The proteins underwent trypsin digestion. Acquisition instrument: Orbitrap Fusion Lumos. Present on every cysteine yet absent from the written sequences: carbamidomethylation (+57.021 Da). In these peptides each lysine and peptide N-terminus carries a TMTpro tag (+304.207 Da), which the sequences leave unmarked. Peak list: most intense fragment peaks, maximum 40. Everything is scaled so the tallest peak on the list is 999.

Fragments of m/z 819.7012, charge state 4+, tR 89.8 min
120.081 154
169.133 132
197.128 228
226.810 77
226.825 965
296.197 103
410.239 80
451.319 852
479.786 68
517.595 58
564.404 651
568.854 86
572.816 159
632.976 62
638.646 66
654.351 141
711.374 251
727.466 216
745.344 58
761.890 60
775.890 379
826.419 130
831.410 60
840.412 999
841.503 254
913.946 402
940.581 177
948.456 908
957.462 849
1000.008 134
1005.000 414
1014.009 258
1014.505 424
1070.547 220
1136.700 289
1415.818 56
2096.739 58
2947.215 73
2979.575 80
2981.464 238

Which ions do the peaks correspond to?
{"y1 +K": 451.32, "y2 +L": 564.40, "y3 +Y": 727.47, "y4 +N": 841.50, "y5 +V": 940.58, "y7 +PV": 1136.70, "y7++": 568.85, "b6++": 479.79, "b8++ +GE": 572.82, "b9++ +Y": 654.35, "b10++ +N": 711.37, "b11++ +E": 775.89, "b12++ +E": 840.41, "b13++ +F": 913.95, "b14++ +S": 957.46, "b15++ +L": 1014.01, "b16++ +L": 1070.55, "b12-H2O++": 831.41, "b14-H2O++": 948.46, "b15-H2O++": 1005.00, "internal-PV-CO": 169.13, "internal-PV": 197.13, "internal-PVV": 296.20, "internal-PVVN": 410.24, "Imm-F": 120.08, "b15++ iso1": 1014.51}

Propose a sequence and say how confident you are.
LGRPTEGEYNEEFSLLPVVNYLK (near certain)

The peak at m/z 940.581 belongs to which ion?
It is y5 at m/z 940.581: the last 5 residues (VNYLK), charge 1+.

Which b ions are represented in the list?
b6, b8, b9, b10, b11, b12, b13, b14, b15 and b16.